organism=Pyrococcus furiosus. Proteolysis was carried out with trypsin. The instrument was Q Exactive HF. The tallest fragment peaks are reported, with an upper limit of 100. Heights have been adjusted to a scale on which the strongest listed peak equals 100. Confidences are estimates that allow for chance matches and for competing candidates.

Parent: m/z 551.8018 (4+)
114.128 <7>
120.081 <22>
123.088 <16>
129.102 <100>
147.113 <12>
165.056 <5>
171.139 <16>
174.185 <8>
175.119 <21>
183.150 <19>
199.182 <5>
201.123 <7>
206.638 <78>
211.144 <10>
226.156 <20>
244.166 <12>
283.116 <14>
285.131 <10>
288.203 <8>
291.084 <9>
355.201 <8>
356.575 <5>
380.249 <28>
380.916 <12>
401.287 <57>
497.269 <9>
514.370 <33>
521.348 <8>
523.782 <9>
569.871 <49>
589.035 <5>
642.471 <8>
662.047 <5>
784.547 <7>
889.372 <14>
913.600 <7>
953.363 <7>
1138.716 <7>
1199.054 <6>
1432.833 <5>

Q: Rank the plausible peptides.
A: {"IPPTM[Oxidation]FTM[Oxidation]DPKEAAKIILR": 0.99}

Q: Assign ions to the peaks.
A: immonium F at 120.08, y_1 at 175.12, a_2 at 183.15, b_2 at 211.14, int. PK at 226.16, y_2 at 288.20, int. PKE at 355.20, y_10^3 at 380.25, y_3 at 401.29, y_4 at 514.37, y_9^2 at 521.35, y_10^2 at 569.87, y_5 at 642.47, y_7 at 784.55, y_8 at 913.60, y_10 at 1138.72

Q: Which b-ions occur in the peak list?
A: b2.

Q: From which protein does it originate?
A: DNA-directed RNA polymerase subunit Rpo7 (rpo7, Q8U439), residues 13 to 31.

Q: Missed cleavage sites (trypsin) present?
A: 2 (after K11 and K15).